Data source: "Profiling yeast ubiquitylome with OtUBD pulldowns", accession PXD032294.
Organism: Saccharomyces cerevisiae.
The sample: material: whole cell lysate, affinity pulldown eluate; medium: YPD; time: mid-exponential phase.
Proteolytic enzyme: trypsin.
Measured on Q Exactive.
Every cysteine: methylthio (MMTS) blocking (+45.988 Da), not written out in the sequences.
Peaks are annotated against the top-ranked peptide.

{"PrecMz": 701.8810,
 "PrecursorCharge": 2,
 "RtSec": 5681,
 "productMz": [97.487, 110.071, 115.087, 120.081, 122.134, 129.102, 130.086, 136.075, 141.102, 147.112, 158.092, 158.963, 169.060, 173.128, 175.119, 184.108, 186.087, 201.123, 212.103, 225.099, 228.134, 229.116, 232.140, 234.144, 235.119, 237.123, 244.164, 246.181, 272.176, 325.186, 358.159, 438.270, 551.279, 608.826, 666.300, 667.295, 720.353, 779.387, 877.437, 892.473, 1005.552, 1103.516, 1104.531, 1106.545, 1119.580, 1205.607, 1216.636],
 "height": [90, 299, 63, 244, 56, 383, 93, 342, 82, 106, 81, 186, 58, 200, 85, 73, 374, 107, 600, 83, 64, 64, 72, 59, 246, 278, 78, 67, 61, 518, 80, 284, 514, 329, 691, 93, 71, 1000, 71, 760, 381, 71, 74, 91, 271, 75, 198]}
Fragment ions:
y1: 175.12
y5: 551.28
y6: 666.30
y7: 779.39
y8: 892.47
y9: 1005.55
y10: 1119.58
y11: 1216.64
y11++: 608.83
y1-NH3: 158.09
internal PN-CO: 184.11
internal ID-CO: 201.12
internal PN: 212.10
internal NL: 228.13
internal ID: 229.12
internal PNL: 325.19
internal PNLL: 438.27
Peptide matches:
1. VSPNLLIDSSTTR: 0.99
Precursor mass error: +0.8 ppm; Explained intensity: 59%; Backbone bonds with an ion: 8 of 12; Organism: Saccharomyces cerevisiae; Measured neutral mass: 1401.747 Da; Residues whose order the peaks leave open: V1-S2, S9-T12